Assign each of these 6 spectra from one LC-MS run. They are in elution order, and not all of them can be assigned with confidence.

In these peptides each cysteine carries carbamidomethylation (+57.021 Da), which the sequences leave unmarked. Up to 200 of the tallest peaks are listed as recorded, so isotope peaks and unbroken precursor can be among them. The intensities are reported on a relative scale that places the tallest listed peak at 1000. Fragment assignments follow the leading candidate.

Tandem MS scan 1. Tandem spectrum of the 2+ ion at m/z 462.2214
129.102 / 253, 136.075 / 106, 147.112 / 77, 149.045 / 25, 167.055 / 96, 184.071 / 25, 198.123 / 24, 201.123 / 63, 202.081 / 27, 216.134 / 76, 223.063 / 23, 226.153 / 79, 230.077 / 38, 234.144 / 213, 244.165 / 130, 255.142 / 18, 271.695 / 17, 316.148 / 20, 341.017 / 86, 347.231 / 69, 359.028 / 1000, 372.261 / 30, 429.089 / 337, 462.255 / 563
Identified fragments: y1-18 (129.102); y1 (147.112); b2-98 (198.123); y2-18 (216.134); y2 (234.144); y3 (347.231)
Best hit: KS[Phospho]SHGLSK 0.60 / KSS[Phospho]HGLSK 0.35
From protein: Olfactory receptor 4L1 (OR4L1, Q8NH43) | Neutral mass: 922.428 Da

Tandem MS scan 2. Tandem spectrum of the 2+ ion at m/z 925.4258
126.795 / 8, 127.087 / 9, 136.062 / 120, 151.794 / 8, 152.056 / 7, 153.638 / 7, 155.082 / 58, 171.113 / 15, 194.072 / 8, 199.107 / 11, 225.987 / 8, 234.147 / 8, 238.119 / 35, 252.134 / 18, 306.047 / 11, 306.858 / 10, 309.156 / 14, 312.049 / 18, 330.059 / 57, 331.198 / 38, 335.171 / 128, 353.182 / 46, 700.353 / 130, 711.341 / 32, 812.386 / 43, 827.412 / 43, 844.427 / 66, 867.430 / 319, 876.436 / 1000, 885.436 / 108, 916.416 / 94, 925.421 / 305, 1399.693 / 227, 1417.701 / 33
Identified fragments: a2 (127.087); b2 (155.082); int. PT-28 (171.113); int. PT (199.107); y2 (234.147); b3 (252.134); y3 (331.198); b4-18 (335.171); b4 (353.182); y15-98^2 (700.353); b16-98^2 (711.341); y9-98 (844.427); prec-98^2 (876.436); prec-18^2 (916.416); prec^2 (925.421); y15-98 (1399.693)
Best hit: PGPTPSGTNVGSSGRS[Phospho]PSK 0.55 / PGPTPSGTNVGSS[Phospho]GRSPSK 0.15 / PGPTPSGTNVGS[Phospho]SGRSPSK 0.15
From protein: Protein transport protein Sec61 subunit beta (SEC61B, P60468) | Neutral mass: 1848.837 Da

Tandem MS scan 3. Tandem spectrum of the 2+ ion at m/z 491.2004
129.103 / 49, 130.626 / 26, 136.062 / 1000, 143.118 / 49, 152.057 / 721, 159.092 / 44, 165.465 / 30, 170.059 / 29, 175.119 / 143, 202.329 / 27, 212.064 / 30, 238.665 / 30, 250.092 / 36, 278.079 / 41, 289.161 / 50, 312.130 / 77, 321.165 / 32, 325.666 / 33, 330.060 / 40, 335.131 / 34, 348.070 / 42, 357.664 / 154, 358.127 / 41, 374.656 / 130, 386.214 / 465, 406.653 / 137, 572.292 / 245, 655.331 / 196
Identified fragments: immonium W (159.092); y1 (175.119); b2-17 (212.064); y2 (289.161); b3-98 (312.130); y3 (386.214); y4 (572.292); y5-98 (655.331)
Best hit: NNT[Phospho]WPNR 0.99
Modified residues: phosphorylation on T3 | Intensity explained: 32% | From protein: Granule associated Rac and RHOG effector protein 1 (GARRE1, O15063) | Neutral mass: 980.386 Da

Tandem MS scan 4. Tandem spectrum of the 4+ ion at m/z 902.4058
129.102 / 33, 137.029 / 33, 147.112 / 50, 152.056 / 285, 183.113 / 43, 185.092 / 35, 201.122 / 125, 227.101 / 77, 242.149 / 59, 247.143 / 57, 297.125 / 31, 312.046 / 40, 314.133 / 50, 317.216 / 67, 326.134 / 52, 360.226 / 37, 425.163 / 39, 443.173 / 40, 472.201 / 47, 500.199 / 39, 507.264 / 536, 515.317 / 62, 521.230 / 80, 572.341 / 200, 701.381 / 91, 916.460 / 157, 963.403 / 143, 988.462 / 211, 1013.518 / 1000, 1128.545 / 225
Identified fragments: y1-18 (129.102); y1 (147.112); int. PS (185.092); a2 (201.122); int. PE (227.101); int. LQ (242.149); int. PES (314.133); y3 (317.216); b3-18 (326.134); int. PESE (443.173); int. PESEG (500.199); y10^2 (507.264); y5 (515.317); y6 (572.341); y7 (701.381); y9 (916.460); y10 (1013.518); y11 (1128.545)
Best hit: EVDPS[Phospho]TGELQSLQMPESEGPSSLDPSQEGPTGLK 0.15 / EVDPSTGELQS[Phospho]LQMPESEGPSSLDPSQEGPTGLK 0.10 / EVDPSTGELQSLQMPES[Phospho]EGPSSLDPSQEGPTGLK 0.10 / EVDPSTGELQSLQMPESEGPS[Phospho]SLDPSQEGPTGLK 0.10
Neutral mass: 3605.594 Da

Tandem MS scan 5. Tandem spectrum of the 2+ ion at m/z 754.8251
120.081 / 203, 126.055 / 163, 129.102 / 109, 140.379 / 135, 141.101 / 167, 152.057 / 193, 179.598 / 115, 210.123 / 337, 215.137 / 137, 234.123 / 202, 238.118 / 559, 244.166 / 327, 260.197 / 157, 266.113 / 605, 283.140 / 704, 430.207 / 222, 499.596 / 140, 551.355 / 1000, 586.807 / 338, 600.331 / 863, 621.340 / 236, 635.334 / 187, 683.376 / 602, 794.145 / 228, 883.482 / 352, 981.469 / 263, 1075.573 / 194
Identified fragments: immonium F (120.081); y1-18 (129.102); y2 (260.197); b3-98 (283.140); b4-98 (430.207); y5 (600.331); y6-98 (683.376); y8-98 (883.482); y8 (981.469)
Best hit: S[Phospho]VNFSLT[Phospho]PNEIK 0.90
Modified residues: phosphorylation on S1 and phosphorylation on T7 | Intensity explained: 40% | From protein: Microtubule-associated protein 1B (MAP1B, P46821) | Neutral mass: 1507.636 Da

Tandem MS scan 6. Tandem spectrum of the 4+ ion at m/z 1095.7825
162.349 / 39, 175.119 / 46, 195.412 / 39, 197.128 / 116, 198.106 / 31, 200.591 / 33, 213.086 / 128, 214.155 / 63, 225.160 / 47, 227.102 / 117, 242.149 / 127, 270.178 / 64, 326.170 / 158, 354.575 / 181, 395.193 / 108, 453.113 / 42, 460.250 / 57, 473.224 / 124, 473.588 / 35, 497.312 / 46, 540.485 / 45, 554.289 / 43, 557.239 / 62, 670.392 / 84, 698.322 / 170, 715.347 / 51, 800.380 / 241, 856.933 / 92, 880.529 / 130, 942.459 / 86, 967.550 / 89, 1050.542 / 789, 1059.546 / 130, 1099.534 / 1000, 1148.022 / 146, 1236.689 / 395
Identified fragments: y1 (175.119); a2 (214.155); int. PE (227.102); b2 (242.149); b3-17 (326.170); int. PPAE (395.193); y4 (460.250); b5-17 (557.239); y6 (670.392); b14-18^2 (800.380); b15-18^2 (856.933); y8 (880.529); b17-17^2 (942.459); y9 (967.550); y21-98^2 (1099.534); y12 (1236.689)
Best hit: QLTACPELPHNVQEILGLAPPAEPHS[Phospho]PS[Phospho]PTASPLPLSPTR 0.45
Neutral mass: 4379.101 Da

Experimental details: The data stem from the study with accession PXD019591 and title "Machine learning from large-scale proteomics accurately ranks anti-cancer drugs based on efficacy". The sample was obtained from Homo sapiens. Conditions of this sample: material: cancer cell line. Proteins were subjected to digestion with trypsin. The data come from Q Exactive Plus.